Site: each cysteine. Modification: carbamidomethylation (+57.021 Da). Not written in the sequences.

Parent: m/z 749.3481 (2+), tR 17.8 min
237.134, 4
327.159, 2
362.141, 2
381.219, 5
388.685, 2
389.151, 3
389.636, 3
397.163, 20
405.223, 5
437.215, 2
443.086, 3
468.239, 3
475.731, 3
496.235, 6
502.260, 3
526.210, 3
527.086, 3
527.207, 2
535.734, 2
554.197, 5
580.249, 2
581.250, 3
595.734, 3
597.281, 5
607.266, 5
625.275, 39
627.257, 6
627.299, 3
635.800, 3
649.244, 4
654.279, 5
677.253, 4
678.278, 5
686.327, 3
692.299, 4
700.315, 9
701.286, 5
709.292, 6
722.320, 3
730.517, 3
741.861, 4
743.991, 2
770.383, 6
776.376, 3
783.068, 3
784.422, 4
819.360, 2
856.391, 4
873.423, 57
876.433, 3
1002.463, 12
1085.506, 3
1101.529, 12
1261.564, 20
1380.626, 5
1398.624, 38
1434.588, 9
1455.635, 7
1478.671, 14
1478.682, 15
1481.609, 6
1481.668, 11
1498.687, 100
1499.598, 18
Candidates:
  VHCVEPPVTGSCR (99%)
Theoretical neutral mass: 1496.6864 Da
Share of listed intensity explained: 44%
Order not fixed by the main ion series: P7-V8, T9-R13
Annotated peaks:
- 580.249: y5
- 776.376: y7
- 388.685: y7^2
- 873.423: y8
- 437.215: y8^2
- 1002.463: y9
- 1101.529: y10
- 1261.564: y11
- 1398.624: y12
- 237.134: b2
- 397.163: b3
- 496.235: b4
- 625.275: b5
- 722.320: b6
- 856.391: y8-NH3
- 1380.626: y12-H2O
- 607.266: b5-H2O
- 468.239: a4
- 597.281: a5
- 389.151: int(CVE)
- 526.210: int(HCVE)

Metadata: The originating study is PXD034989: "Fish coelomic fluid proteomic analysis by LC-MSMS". The proteins underwent trypsin digestion. Spectra from timsTOF Pro.